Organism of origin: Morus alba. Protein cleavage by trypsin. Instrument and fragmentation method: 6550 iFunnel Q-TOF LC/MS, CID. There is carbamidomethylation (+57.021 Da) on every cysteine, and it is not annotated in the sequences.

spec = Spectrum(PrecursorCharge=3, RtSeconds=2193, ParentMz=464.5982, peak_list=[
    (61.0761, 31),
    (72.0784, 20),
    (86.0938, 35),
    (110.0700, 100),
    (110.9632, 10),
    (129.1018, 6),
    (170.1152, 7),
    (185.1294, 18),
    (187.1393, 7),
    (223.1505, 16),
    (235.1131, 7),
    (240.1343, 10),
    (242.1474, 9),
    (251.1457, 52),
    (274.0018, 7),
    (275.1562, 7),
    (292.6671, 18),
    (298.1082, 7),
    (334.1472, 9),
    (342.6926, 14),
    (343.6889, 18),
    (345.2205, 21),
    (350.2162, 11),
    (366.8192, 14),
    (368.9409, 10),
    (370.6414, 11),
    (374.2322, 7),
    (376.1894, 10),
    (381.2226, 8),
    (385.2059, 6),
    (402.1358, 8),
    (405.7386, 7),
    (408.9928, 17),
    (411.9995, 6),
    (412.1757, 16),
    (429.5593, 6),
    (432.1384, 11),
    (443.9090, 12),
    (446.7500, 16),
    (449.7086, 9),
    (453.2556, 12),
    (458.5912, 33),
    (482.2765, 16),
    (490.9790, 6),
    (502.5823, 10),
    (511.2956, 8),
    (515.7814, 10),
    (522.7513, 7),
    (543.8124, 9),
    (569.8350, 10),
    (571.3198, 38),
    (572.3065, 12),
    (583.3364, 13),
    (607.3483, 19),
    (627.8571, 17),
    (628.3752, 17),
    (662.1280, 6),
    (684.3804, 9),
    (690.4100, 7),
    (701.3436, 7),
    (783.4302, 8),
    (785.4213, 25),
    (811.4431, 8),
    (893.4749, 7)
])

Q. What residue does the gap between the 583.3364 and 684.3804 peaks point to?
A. Gap of 101.0440 observed, consistent with residue mass 101.0477 for threonine (T).

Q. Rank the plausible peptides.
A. HLVGSLTTTHGLR
Match probability: 99%

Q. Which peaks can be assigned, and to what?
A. immonium H = 110.07, b2 = 251.15, y11^2 = 571.32, immonium L/I = 86.09, prec-18^3 = 458.59, y7 = 785.42, y3 = 345.22, immonium V = 72.08, b6 = 607.35, y12^2 = 627.86, a2 = 223.15, y4 = 482.28, b9-18^2 = 446.75, y6^2 = 342.69, y5 = 583.34, b3 = 350.22, y6 = 684.38

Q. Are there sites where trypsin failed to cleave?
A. No missed sites.

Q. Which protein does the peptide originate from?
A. 6,7-dimethyl-8-ribityllumazine synthase, chloroplastic (L484_013818, W9SAX0, Morus notabilis), residues 488 to 500.

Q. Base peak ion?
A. At m/z 110.0700: immonium H, corresponding to the immonium ion of histidine.

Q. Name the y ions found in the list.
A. y3, y4, y5, y6, y7, y11 and y12.